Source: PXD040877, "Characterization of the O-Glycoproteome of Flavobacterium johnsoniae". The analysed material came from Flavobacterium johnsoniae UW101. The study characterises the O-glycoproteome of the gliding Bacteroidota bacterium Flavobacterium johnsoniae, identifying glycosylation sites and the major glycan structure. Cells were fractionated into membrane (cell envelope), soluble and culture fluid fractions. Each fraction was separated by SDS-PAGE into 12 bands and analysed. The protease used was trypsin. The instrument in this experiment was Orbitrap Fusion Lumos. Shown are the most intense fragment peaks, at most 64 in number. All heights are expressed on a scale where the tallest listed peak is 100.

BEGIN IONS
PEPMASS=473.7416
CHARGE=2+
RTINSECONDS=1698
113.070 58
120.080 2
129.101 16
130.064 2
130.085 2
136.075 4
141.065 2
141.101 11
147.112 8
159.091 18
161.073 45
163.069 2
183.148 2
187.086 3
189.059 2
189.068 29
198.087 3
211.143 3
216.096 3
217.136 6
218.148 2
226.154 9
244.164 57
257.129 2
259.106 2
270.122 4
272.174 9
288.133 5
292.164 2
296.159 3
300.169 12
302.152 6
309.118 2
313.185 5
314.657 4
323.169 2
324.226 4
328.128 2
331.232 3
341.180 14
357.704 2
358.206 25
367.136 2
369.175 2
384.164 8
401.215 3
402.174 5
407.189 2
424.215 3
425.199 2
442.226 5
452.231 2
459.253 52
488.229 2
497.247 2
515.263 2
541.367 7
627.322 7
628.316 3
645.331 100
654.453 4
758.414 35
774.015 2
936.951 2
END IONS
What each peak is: 147.112 -> y1 +K; 244.164 -> y2 +P; 358.206 -> y3 +N; 459.253 -> y4 +T; 645.331 -> y5 +W; 323.169 -> y5++; 758.414 -> y6 +I; 189.068 -> b2 +GM; 302.152 -> b3 +I; 488.229 -> b4 +W; 129.101 -> y1-H2O; 130.085 -> y1-NH3; 226.154 -> y2-H2O; 341.180 -> y3-NH3; 442.226 -> y4-NH3; 627.322 -> y5-H2O; 314.657 -> y5-NH3++; 161.073 -> a2; 198.087 -> internal-TN-H2O; 216.096 -> internal-TN; 270.122 -> internal-WT-H2O; 272.174 -> internal-IW-CO; 288.133 -> internal-WT; 300.169 -> internal-IW; 384.164 -> internal-WTN-H2O; 401.215 -> internal-IWT; 402.174 -> internal-WTN; 159.091 -> imm W
Assignment: GMIWTNPK
Est. probability: 99%
Modifications: none
Chemical formula: C43H67N11O11S
Precursor error: -5.9 ppm
Backbone bonds with an ion: 6 of 7
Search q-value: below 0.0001
Measured neutral mass: 945.469 Da
Order not shown by the fragments: G1-M2